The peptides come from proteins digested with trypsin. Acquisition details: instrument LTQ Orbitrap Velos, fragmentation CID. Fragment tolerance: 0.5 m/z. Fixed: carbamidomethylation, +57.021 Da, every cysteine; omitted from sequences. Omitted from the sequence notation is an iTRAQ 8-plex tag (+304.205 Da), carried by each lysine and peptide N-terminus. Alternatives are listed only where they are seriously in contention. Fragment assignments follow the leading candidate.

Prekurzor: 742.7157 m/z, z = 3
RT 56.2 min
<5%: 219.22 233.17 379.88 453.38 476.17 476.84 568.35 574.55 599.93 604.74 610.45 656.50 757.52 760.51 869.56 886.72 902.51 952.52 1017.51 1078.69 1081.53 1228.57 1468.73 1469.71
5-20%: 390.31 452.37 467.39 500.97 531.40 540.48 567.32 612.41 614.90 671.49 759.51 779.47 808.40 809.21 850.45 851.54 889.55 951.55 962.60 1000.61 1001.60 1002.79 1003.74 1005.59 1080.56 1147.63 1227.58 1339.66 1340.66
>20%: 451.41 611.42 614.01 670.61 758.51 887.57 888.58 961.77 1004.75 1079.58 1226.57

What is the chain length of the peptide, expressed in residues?
It contains 13 residues.

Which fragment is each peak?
[(614.01, "b8^2"), (611.42, "y2"), (887.57, "y4"), (758.51, "y3"), (1079.58, "b7"), (451.41, "y1"), (670.61, "b9^2"), (1226.57, "b8"), (567.32, "b2"), (850.45, "b5"), (759.51, "y3 13C"), (1080.56, "b7 13C"), (1227.58, "b8 13C"), (612.41, "y2 13C"), (1000.61, "y5"), (531.40, "b7-H2O^2"), (467.39, "b6-H2O^2"), (540.48, "b7^2"), (1339.66, "b9"), (951.55, "b6"), (851.54, "b5 13C"), (1340.66, "b9 13C"), (1001.60, "y5 13C"), (808.40, "b11^2"), (500.97, "y5^2"), (779.47, "b4"), (1147.63, "y6"), (379.88, "y3^2"), (1468.73, "b10"), (568.35, "b2 13C"), (869.56, "y4-H2O"), (574.55, "y6^2"), (1469.71, "b10 13C"), (952.52, "b6 13C")]

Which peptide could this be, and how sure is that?
FDPDATQFIEFCK - confident, 99%

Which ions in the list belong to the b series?
b2, b4, b5, b6, b7, b8, b9, b10 and b11.

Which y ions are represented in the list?
y1, y2, y3, y4, y5 and y6.

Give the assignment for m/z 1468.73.
The m/z 1468.73 peak is b10, meaning the first 10 residues (FDPDATQFIE), charge 1+.

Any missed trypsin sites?
No missed sites.